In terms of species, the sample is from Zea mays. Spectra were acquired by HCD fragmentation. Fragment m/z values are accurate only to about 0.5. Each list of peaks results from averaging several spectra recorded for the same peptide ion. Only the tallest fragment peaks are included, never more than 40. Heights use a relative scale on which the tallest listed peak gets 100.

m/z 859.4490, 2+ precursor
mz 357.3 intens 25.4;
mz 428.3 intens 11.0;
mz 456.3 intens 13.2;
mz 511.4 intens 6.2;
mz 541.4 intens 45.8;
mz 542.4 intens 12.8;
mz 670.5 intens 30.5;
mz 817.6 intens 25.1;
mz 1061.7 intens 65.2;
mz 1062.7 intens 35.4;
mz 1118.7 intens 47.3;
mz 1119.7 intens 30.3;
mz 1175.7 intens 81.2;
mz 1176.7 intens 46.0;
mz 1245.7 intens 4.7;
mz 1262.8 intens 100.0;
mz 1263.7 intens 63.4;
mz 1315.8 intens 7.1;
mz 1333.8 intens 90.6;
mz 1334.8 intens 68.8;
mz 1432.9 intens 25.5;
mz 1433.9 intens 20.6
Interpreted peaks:
y5: 541.4
y6: 670.5
y7: 817.6
y9: 1061.7
y10: 1118.7
y11: 1175.7
y12: 1262.8
y13: 1333.8
y14: 1432.9
b5: 456.3
y12-NH3: 1245.7
y13-H2O: 1315.8
a4: 357.3
a5: 428.3
y5 M+1: 542.4
y9 M+1: 1062.7
y10 M+1: 1119.7
y11 M+1: 1176.7
y12 M+1: 1263.7
y13 M+1: 1334.8
y14 M+1: 1433.9
Peptide matches:
1. DAVVASGGPFFEVPLGR	99%
PTMs: none
Chemical formula: C79H120N20O23
Matched intensity: 99%